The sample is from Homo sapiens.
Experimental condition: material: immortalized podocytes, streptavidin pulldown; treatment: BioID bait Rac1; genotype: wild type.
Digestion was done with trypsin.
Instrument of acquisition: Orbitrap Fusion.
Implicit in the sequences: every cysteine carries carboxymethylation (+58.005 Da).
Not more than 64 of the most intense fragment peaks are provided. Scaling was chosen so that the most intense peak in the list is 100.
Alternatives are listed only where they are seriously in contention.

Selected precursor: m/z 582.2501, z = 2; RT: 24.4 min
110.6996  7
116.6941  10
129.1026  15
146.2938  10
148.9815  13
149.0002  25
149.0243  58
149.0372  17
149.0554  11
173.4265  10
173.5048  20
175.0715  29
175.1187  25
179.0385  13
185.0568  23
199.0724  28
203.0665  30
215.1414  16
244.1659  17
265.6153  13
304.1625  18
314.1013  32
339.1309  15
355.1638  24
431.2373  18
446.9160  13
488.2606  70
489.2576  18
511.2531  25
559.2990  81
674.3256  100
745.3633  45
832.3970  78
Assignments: 175.0715 = a2, 175.1187 = y1, 185.0568 = b2-H2O, 203.0665 = b2, 314.1013 = b3-H2O, 431.2373 = y4, 488.2606 = y5, 559.2990 = y6, 674.3256 = y7, 745.3633 = y8, 832.3970 = y9
ID: DSESADAGGAQR (0.99)
Modified residues: none
Precursor mass error: +0.5 ppm
Intensity explained: 57%
Source protein: Sorting nexin-9 (SNX9, Q9Y5X1)
Residues: 180-191
Taxon: Homo sapiens
Residues the ladder does not order: D1-S2, G9-Q11